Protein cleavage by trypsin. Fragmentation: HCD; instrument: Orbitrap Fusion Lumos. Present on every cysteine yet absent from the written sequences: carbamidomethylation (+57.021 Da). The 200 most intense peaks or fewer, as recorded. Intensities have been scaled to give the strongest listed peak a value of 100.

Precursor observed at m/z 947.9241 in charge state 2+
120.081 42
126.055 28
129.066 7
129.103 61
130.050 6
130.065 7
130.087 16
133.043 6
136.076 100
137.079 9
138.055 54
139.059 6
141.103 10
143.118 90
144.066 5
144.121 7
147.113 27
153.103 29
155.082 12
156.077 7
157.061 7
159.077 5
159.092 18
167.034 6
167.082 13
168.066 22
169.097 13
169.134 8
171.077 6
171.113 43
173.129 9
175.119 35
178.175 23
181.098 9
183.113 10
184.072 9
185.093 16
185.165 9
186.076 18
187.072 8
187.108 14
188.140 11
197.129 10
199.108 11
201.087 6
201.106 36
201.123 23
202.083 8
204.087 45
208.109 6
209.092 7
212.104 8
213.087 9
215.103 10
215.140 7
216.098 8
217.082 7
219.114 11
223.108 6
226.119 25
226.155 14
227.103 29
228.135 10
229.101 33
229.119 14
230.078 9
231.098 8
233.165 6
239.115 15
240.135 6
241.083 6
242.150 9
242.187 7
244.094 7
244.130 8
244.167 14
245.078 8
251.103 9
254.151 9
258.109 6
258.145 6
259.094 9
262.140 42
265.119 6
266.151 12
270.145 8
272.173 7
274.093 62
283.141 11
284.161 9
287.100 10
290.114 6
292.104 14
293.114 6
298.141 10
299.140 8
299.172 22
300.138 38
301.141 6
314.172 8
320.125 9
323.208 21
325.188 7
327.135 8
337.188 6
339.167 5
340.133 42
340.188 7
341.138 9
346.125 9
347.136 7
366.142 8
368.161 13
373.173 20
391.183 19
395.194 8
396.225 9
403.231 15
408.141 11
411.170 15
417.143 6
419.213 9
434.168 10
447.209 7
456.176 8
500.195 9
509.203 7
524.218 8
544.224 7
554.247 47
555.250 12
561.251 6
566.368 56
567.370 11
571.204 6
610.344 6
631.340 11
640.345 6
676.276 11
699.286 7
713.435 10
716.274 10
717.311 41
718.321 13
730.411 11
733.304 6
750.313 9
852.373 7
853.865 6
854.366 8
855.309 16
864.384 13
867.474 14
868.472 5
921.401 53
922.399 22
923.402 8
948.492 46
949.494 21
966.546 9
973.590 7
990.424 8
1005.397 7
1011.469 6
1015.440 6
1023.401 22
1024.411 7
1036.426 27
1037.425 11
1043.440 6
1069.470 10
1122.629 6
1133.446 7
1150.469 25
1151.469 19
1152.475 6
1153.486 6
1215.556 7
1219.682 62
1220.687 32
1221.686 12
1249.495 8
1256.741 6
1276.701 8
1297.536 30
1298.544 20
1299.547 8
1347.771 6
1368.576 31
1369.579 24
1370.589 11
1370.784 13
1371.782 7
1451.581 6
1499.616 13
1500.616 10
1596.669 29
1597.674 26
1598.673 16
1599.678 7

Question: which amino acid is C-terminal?
K (lysine).

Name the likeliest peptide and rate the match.
GLQPMAFNDGFYYEDK - 99%

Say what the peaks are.
F immonium	120.081
y1-H2O	129.103
y1-NH3	130.087
Y immonium	136.076
Y immonium M+1	137.079
a2	143.118
a2 M+1	144.121
y1	147.113
b2-H2O	153.103
b2	171.113
y2-H2O	244.130
y2	262.140
NDG internal	287.100
b3	299.172
PMA internal	300.138
PMA internal M+1	301.141
DGF internal	320.125
GFY internal	368.161
y3-H2O	373.173
y3	391.183
b4	396.225
YED internal	408.141
FNDG internal	434.168
PMAF internal	447.209
YYE internal	456.176
y4	554.247
y4 M+1	555.250
PMAFN internal	561.251
YYED internal	571.204
y11-NH3++	676.276
y5	717.311
y5 M+1	718.321
y12++	750.313
y14-H2O++	853.865
y14-H2O++ M+1	854.366
y6	864.384
y7	921.401
y7 M+1	922.399
y7 M+2	923.402
y8	1036.426
y8 M+1	1037.425
y9-NH3	1133.446
y9	1150.469
y9 M+1	1151.469
y9 M+2	1152.475
y9 M+3	1153.486
y10	1297.536
y10 M+1	1298.544
y10 M+2	1299.547
y11	1368.576
y11 M+1	1369.579
y11 M+2	1370.589
y12	1499.616
y12 M+1	1500.616
y13	1596.669
y13 M+1	1597.674
y13 M+2	1598.673
y13 M+3	1599.678

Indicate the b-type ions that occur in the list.
b2, b3 and b4.

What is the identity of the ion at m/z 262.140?
That's y2 at m/z 262.140, in other words the last 2 residues (DK), charge 1+.